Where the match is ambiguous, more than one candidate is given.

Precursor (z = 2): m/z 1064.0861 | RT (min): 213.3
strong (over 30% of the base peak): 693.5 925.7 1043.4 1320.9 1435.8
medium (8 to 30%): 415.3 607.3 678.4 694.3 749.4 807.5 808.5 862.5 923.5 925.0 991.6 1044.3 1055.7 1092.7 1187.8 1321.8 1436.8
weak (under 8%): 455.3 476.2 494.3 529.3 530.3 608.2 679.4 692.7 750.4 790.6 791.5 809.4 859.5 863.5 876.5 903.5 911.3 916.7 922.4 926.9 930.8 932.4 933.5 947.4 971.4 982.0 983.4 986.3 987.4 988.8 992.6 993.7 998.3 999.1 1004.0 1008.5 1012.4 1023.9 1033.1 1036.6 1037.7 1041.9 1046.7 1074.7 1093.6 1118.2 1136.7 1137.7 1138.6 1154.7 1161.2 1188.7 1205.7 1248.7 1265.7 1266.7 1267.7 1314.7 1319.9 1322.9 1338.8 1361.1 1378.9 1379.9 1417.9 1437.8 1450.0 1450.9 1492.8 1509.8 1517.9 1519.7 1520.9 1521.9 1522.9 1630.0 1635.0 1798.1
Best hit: [TMT6plex]-TYLAALETLDNGK[TMT6plex]PY [near certain]
Chemical formula: C92[13C]8H157N19[15N]2O29
Monoisotopic mass: 2126.1665 Da
Explained intensity: 42%
Backbone bonds with an ion: 11 of 14
Organism: Rattus norvegicus
Termini: one end was not made by the enzyme
Order not shown by the fragments: T1-Y2, G12-K13, P14-Y15
Assignments:
476.2: b2-H2O
494.3: b2
607.3: b3
608.2: b3 13C
678.4: b4
679.4: b4 13C
693.5: y4
694.3: y4 13C
749.4: b5
750.4: b5 13C
807.5: y5
808.5: y13-H2O 2+
862.5: b6
863.5: b6 13C
922.4: y6
925.0: b13 2+
991.6: b7
992.6: b7 13C
1074.7: b8-H2O
1092.7: b8
1093.6: b8 13C
1136.7: y8
1187.8: b9-H2O
1188.7: b9-H2O 13C
1205.7: b9
1248.7: y9-NH3
1265.7: y9
1320.9: b10
1321.8: b10 13C
1378.9: y10
1520.9: y12

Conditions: Sampled organism(s): Rattus norvegicus. Sample details: strain: Han Wistar (RjHan:WI); time: 12 weeks on diet; diet: CDAA and CSAA animals mixed in one TMT plex. enzyme=trypsin. Fragmentation by CID; spectra measured on Orbitrap Fusion Lumos. The fragment scans are low resolution (about ±0.5 m/z).